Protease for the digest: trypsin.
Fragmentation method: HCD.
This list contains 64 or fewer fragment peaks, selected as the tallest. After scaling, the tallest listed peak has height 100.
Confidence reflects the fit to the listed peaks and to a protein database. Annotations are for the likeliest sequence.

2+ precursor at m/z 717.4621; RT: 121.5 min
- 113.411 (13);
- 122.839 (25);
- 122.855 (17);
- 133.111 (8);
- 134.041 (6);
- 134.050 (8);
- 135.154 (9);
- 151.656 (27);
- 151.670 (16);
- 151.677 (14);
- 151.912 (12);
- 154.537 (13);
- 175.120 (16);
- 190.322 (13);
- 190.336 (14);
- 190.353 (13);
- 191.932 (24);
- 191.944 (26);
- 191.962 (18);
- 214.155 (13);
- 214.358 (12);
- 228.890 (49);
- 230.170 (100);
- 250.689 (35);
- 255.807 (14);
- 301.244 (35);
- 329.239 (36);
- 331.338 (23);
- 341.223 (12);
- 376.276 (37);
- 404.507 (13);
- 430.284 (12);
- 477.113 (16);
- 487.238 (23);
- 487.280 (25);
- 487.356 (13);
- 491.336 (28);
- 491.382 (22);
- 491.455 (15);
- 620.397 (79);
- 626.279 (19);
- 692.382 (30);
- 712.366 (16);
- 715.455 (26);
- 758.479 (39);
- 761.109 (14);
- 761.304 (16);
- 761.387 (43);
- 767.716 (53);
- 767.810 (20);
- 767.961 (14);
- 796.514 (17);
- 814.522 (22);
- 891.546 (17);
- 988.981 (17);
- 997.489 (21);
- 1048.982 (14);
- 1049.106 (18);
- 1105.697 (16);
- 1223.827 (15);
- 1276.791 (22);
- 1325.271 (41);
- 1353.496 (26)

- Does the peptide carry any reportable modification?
  Yes, report a TMT 6/10/11-plex tag on the N-terminus and a TMT 6/10/11-plex tag on K9.

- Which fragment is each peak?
  - y1+ +K(+229.16), 376.28
- y3+ +PF, 620.40
- y6+ +ATV, 891.55
- b1+ +(+229.16)-V, 329.24
- b2+ +T, 430.28
- b5+ +IAT, 715.46
- b6+ +V, 814.52
- b6-H2O+, 796.51
- a1+, 301.24
- cleaved tag, 230.17

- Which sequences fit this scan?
  (+229.16)-VTIATVPFK(+229.16), secure

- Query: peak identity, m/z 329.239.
  m/z 329.239 is labelled b1+, which refers to the first residue (V), charge 1+.

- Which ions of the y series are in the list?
  y1, y3 and y6.

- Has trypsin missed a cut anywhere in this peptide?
  Missed cleavages: none.